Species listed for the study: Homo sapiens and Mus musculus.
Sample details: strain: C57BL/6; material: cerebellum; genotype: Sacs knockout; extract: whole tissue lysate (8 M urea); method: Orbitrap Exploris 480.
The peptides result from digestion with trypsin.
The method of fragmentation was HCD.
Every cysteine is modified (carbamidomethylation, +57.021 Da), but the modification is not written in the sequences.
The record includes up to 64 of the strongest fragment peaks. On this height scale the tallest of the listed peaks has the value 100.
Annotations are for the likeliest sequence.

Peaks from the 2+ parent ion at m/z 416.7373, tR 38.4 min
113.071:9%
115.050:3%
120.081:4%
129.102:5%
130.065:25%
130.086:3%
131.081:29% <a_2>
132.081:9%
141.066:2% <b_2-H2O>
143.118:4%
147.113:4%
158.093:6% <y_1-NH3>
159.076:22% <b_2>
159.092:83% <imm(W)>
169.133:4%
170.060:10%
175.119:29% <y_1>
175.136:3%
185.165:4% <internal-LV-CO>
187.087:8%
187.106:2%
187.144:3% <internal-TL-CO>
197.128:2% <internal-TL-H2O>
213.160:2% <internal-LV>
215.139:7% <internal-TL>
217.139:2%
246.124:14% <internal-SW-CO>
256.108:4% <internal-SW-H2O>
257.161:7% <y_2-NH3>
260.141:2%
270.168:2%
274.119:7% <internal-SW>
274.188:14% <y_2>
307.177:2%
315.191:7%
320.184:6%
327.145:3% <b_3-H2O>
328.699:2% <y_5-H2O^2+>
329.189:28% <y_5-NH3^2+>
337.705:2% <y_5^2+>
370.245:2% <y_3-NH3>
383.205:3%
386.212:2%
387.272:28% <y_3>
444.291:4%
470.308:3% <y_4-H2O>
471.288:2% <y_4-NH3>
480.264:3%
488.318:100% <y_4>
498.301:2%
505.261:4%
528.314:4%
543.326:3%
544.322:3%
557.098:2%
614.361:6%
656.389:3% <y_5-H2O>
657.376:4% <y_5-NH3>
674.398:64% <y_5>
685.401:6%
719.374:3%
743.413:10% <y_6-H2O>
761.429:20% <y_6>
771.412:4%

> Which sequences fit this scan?
ASWTLVR (high, 99%)

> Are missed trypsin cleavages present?
It has none.

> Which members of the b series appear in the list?
b2.